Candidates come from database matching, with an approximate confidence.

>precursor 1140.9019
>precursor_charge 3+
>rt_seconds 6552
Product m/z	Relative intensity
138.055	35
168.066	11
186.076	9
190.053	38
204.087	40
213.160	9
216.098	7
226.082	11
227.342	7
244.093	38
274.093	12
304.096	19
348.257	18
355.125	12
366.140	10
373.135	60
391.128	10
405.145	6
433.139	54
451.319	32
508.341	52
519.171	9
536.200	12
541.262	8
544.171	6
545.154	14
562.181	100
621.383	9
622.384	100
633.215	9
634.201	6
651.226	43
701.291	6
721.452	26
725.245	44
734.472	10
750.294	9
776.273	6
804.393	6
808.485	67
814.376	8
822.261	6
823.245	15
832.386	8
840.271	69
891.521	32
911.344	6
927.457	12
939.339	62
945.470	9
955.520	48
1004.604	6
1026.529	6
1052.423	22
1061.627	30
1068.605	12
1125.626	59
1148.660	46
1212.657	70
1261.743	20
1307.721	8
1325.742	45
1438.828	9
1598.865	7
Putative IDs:
* (ac)-M(ox)NEEYDVIVLGTGLTEC(cam)ILSGIM(ox)SVNGK(tmtpro) (secure, 99%)
Mods: acetylation on the N-terminus, oxidation on M1, carbamidomethylation on C17, oxidation on M23 and a TMTpro tag on K28
Chemical formula: C140[13C]7H243N33[15N]2O51S3
Calculated monoisotopic mass: 3419.6835 Da
Mass error: +0.1 ppm
Intensity explained: 81%
Bonds covered: 20 of 27
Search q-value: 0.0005
Protein: Rab GDP dissociation inhibitor beta (Gdi2, P50399)
Location: 1-28
Organism: Rattus norvegicus
Observed mass: 3419.684 Da
Matched peaks:
451.319	y1
508.341	y2
622.384	y3
721.452	y4
808.485	y5
955.520	y6
1068.605	y7
1125.626	y8
1212.657	y9
1325.742	y10
1438.828	y11
1598.865	y12
190.053	b1
304.096	b2
433.139	b3
562.181	b4
725.245	b5
840.271	b6
939.339	b7
1052.423	b8
891.521	y6-64
1004.604	y7-64
1061.627	y8-64
1148.660	y9-64
1261.743	y10-64
1307.721	y10-18
544.171	b4-18
545.154	b4-17
776.273	b6-64
822.261	b6-18
823.245	b6-17
405.145	a3
911.344	a7
213.160	internal VI
216.098	internal GTG
226.082	internal NE-18
244.093	internal NE
355.125	internal NEE-18
373.135	internal NEE
391.128	internal TEC(cam)
536.200	internal NEEY

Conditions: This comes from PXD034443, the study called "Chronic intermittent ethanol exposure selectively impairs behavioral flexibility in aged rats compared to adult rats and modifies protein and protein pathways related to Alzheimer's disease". Organism: Rattus norvegicus. Conditions of this sample: material: hippocampus; time: aged (70 weeks old at start); tmt mix: ethanol gavage and water gavage rats; fraction: 13. Peptides were produced with trypsin as the protease. For these measurements the instrument was Q Exactive HF.